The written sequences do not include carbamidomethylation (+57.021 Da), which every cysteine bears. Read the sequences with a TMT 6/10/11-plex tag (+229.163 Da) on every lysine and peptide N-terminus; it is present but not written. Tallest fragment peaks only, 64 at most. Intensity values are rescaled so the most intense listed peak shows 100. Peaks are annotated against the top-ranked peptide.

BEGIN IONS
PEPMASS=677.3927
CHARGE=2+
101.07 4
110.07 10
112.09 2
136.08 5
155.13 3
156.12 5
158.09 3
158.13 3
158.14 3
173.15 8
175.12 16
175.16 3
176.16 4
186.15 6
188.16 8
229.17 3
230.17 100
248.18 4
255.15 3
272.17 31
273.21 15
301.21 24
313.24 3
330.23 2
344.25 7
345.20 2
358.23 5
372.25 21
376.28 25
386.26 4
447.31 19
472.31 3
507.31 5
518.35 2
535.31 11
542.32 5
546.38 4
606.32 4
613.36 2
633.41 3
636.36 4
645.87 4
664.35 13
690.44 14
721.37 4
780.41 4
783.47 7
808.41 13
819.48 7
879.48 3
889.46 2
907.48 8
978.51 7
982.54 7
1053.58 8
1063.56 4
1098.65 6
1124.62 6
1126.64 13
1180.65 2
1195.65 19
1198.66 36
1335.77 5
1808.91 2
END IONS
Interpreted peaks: 136.08: imm. Y | 230.17: whole tag | 273.21: a1 | 301.21: b1 | 344.25: a2 | 372.25: b2 | 376.28: y1 | 447.31: y2 | 507.31: a3 | 535.31: b3 | 546.38: y3 | 633.41: y4 | 636.36: a4 | 664.35: b4 | 690.44: y5 | 721.37: b5 | 780.41: a6 | 808.41: b6 | 819.48: y6 | 879.48: a7 | 889.46: b7-H2O | 907.48: b7 | 978.51: b8 | 982.54: y7 | 1053.58: y8
ID: AAYEGSVAK
Estimated probability: 99%
Modifications: only the fixed ones; Molecular formula: C55[13C]8H102N12[15N]2O18; Precursor mass error: +0.2 ppm; Intensity explained: 56%; Cleavages seen: 8 of 8; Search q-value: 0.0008; Protein match: Codanin-1 (CDAN1, Q8IWY9); Protein's organism: Homo sapiens; Order not fixed by the main ion series: none

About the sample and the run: organism=Homo sapiens. The peptides come from proteins digested with trypsin. The instrument in this experiment was Q Exactive HF-X. Note that fragments of known charge are reported as if singly charged.